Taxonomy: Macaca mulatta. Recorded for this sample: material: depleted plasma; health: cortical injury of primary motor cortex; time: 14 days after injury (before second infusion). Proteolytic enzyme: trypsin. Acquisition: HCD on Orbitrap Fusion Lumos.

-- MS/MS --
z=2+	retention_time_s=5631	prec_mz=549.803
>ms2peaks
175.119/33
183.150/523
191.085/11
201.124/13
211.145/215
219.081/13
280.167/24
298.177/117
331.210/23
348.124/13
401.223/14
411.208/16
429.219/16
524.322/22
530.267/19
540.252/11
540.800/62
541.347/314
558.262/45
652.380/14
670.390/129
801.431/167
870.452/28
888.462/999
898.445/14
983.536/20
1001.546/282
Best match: PLSMEPIGVR (99%)
Mods: none; Chemical formula: C48H83N13O14S; Theoretical neutral mass: 1097.5903 Da; Explained intensity: 100%; Bond coverage: 7 of 9; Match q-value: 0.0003; Peptide ends: one end was not made by the enzyme; Order not fixed by the main ion series: P6-I7, G8-V9
Fragment matches: y1 +R (175.119), y3 +GV (331.210), y5 +PI (541.347), y6 +E (670.390), y7 +M (801.431), y7++ (401.223), y8 +S (888.462), y9 +L (1001.546), b2 +PL (211.145), b3 +S (298.177), b4 +M (429.219), b5 +E (558.262), y5-NH3 (524.322), y6-H2O (652.380), y8-H2O (870.452), y9-H2O (983.536), b3-H2O (280.167), b4-H2O (411.208), b5-H2O (540.252), a2 (183.150), a5 (530.267), parent-H2O++ (540.800), internal SM-CO (191.085), internal LS (201.124), internal SM (219.081), internal SME (348.124)